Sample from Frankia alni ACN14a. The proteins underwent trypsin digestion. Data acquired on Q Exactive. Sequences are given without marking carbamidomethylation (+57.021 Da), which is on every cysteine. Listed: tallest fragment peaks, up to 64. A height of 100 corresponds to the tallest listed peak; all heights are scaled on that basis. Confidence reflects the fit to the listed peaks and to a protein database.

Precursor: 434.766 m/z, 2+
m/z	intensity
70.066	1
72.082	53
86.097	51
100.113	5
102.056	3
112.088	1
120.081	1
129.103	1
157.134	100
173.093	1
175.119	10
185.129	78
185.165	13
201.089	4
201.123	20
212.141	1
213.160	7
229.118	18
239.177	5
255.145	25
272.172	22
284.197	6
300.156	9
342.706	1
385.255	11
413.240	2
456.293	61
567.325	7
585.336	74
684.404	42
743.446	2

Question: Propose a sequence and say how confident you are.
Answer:
* ALVEAIPR	confident

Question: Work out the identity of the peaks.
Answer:
70.066,imm P
72.082,imm V
86.097,imm L/I
102.056,imm E
112.088,imm R-17
157.134,a2
173.093,int(EA-28)
175.119,y1
185.129,b2
185.165,int(LV-28)
201.089,int(EA)
201.123,int(VE-28)
213.160,int(LV)
229.118,int(VE)
255.145,y2-17
272.172,y2
284.197,b3
300.156,int(VEA)
342.706,y6^2
385.255,y3
413.240,b4
456.293,y4
567.325,y5-18
585.336,y5
684.404,y6

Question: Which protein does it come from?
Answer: Nitroreductase domain-containing protein (FRAAL1586, Q0RQD4), residues 101 to 108.

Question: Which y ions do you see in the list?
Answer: y1, y2, y3, y4, y5 and y6.

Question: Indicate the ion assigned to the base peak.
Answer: The peak at m/z 157.134 is a2: the first 2 residues (AL), charge 1+, minus CO.